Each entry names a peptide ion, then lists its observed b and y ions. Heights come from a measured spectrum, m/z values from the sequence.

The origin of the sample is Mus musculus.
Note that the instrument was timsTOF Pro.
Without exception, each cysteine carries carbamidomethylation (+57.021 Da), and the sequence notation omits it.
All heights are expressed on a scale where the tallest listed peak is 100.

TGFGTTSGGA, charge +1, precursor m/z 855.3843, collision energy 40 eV
<306.1448, 66> <b3>
<392.1776, 22> <y5>
<464.2140, 48> <b5>
<493.2253, 48> <y6>
<550.2467, 100> <y7>
<565.2617, 59> <b6>
<652.2937, 42> <b7>
<697.3151, 40> <y8>
<709.3151, 55> <b8>
<754.3366, 61> <y9>
<766.3366, 34> <b9>

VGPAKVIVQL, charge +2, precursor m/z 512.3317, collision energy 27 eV
<453.2820, 77> <b5>
<552.3504, 45> <b6>
<665.4344, 89> <b7>
<699.4763, 100> <y6>
<764.5029, 60> <b8>
<770.5134, 44> <y7>
<892.5615, 38> <b9>
<924.5877, 26> <y9>

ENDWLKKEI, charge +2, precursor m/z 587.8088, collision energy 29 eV
<389.2395, 82> <y3>
<517.3344, 34> <y4>
<545.1990, 63> <b4>
<630.4185, 90> <y5>
<658.2831, 47> <b5>
<786.3781, 64> <b6>
<1043.5156, 63> <b8>
<1045.5676, 100> <y8>

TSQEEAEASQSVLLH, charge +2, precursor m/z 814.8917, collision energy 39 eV
<317.1456, 60> <b3>
<382.2449, 47> <y3>
<446.1881, 79> <b4>
<481.3133, 43> <y4>
<568.3453, 65> <y5>
<575.2308, 59> <b5>
<646.2679, 50> <b6>
<696.4039, 47> <y6>
<775.3104, 37> <b7>
<783.4359, 100> <y7>
<846.3476, 20> <b8>
<854.4730, 57> <y8>
<933.3796, 36> <b9>
<983.5156, 47> <y9>
<1054.5527, 39> <y10>

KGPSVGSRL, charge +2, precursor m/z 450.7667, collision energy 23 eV
<370.2085, 67> <b4>
<432.2565, 65> <y4>
<469.2769, 39> <b5>
<531.3250, 17> <y5>
<618.3569, 67> <y6>
<715.4097, 36> <y7>
<769.4315, 49> <b8>
<772.4312, 100> <y8>

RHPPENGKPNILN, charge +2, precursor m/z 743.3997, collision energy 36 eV
<391.2201, 30> <b3>
<488.2728, 41> <b4>
<570.3246, 100> <y5>
<617.3154, 13> <b5>
<731.3583, 24> <b6>
<755.4410, 23> <y7>
<788.3798, 43> <b7>
<916.4748, 77> <b8>
<1095.5793, 6> <y10>

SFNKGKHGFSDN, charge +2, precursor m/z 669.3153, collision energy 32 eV
<335.1198, 58> <y3>
<482.1881, 26> <y4>
<539.2096, 100> <y5>
<662.3621, 58> <b6>
<676.2686, 24> <y6>
<799.4210, 88> <b7>
<861.3849, 46> <y8>
<989.4799, 46> <y9>
<1003.5108, 83> <b9>
<1103.5228, 11> <y10>

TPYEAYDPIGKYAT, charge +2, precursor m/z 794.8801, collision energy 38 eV
<482.2609, 38> <y4>
<491.2137, 100> <b4>
<539.2824, 62> <y5>
<562.2507, 22> <b5>
<725.3141, 23> <b6>
<749.4192, 55> <y7>
<840.3410, 53> <b7>
<864.4462, 11> <y8>
<1027.5095, 69> <y9>
<1050.4779, 59> <b9>
<1098.5466, 22> <y10>

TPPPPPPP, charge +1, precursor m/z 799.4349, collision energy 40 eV
<296.1605, 13> <b3>
<310.1761, 22> <y3>
<393.2133, 25> <b4>
<407.2289, 63> <y4>
<490.2660, 16> <b5>
<504.2816, 40> <y5>
<587.3188, 21> <b6>
<601.3344, 100> <y6>
<698.3872, 26> <y7>

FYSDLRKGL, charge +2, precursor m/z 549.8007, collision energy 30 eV
<311.1390, 12> <b2>
<317.2183, 10> <y3>
<398.1711, 9> <b3>
<473.3195, 16> <y4>
<513.1980, 6> <b4>
<586.4035, 37> <y5>
<626.2820, 7> <b5>
<701.4304, 9> <y6>
<782.3832, 6> <b6>
<788.4625, 100> <y7>
<910.4781, 6> <b7>
<951.5258, 7> <y8>
<967.4996, 3> <b8>

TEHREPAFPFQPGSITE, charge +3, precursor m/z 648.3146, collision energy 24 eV
<362.1922, 40> <y3>
<368.1565, 21> <b3>
<411.1987, 43> <b7++>
<484.7329, 41> <b8++>
<524.2576, 13> <b4>
<603.2985, 42> <y6>
<606.7935, 30> <b10++>
<653.3002, 29> <b5>
<670.8228, 100> <b11++>
<719.3491, 21> <b12++>
<731.3570, 32> <y7>
<747.8599, 39> <b13++>
<791.3759, 74> <b14++>
<821.3900, 33> <b7>
<847.9179, 80> <b15++>
<856.9232, 14> <y15++>
<898.4418, 85> <b16++>
<968.4584, 22> <b8>
<975.4782, 47> <y9>
<1065.5112, 20> <b9>

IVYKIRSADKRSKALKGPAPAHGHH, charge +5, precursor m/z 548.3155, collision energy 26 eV
<412.2015, 37> <y8++>
<487.2160, 66> <y4>
<523.8033, 86> <b9++>
<655.3059, 59> <y6>
<704.3839, 60> <y14++>
<823.3958, 100> <y8>
<880.4172, 66> <y9>
<1046.5994, 29> <b9>